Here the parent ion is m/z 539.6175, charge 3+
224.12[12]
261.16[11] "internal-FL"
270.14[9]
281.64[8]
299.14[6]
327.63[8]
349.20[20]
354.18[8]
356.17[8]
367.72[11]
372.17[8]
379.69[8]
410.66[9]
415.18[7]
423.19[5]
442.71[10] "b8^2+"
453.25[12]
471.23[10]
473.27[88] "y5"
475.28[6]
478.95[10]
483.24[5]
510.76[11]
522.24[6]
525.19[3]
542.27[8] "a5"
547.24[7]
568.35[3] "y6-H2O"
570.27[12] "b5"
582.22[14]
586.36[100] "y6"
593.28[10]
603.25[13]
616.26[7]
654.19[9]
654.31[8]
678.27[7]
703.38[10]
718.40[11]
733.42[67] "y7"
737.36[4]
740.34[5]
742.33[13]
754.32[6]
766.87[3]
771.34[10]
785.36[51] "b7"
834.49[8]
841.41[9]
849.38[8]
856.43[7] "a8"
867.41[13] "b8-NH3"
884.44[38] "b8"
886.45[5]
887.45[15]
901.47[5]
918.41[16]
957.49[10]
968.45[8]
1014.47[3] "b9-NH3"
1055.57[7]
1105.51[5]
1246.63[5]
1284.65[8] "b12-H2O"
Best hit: LGDHFTNVFLTGPAK
Match confidence: fairly high
Molecular formula: C75H113N19O21
Calculated mass: 1615.8358 Da
Error: -3.2 ppm
Share of listed intensity explained: 49%
Bonds covered: 5 of 14
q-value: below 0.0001
Protein: Diaminopimelate epimerase (dapF, A5FP09)
Organism: Flavobacterium johnsoniae

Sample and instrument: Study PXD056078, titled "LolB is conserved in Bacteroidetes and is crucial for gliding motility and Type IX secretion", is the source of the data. Sample species: Flavobacterium johnsoniae. Proteins were cut into peptides with trypsin. Spectrometer: timsTOF Pro.